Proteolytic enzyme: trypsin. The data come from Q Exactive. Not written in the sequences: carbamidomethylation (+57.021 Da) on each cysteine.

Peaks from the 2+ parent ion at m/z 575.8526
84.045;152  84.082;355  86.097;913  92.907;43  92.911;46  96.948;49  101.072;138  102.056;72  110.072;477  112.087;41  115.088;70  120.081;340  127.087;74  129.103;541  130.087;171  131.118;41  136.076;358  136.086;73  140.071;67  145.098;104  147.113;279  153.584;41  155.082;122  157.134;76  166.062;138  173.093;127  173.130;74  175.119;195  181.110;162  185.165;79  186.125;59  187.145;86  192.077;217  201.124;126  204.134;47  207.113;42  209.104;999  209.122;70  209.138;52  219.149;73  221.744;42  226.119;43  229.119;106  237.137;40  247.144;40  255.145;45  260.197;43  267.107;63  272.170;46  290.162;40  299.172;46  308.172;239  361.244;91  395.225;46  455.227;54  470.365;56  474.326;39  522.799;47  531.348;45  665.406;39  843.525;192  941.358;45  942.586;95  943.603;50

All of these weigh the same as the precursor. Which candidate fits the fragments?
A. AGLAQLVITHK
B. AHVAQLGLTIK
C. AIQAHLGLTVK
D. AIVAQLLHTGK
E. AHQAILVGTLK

Option B: AHVAQLGLTIK. Tally of matched b and y ions: 1 for A, 9 for B, 1 for C, 2 for D and 5 for E.

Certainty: 99%
Annotated peaks:
Imm-Q-NH3 84.045
Imm-K-NH3 84.082
Imm-L/I 86.097
Imm-Q 101.072
Imm-H 110.072
y1-H2O 129.103
y1-NH3 130.087
y1 147.113
a2 181.110
b2 209.104
y2 260.197
b3-H2O 290.162
int(VAQ) 299.172
b3 308.172
y3 361.244
y4 474.326
y5 531.348
y8 843.525
y9 942.586